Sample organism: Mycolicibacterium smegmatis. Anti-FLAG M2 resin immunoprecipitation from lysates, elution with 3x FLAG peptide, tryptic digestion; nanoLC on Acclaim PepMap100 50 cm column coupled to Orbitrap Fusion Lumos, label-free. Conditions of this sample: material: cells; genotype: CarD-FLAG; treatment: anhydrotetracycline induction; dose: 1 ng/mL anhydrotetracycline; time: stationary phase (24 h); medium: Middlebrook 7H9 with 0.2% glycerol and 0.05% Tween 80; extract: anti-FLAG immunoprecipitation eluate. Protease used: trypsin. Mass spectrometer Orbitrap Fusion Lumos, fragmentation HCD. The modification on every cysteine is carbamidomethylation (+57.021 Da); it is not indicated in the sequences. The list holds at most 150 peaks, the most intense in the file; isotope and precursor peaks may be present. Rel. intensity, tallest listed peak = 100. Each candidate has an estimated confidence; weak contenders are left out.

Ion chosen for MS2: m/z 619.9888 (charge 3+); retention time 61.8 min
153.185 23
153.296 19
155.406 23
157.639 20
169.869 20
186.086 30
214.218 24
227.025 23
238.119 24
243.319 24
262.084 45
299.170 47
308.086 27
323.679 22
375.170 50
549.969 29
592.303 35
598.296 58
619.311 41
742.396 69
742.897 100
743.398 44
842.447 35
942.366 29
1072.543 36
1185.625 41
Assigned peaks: 262.084: b2, 299.170: internal-IGQ, 375.170: b3, 592.303: y5, 742.396: y13++, 742.897: y13++ isotope, 743.398: y13++ 2nd isotope, 842.447: y7, 1072.543: y9, 1185.625: y10
First choice: M[+15.9949]NIGQILETHLGW[+31.9898]VAK - 35%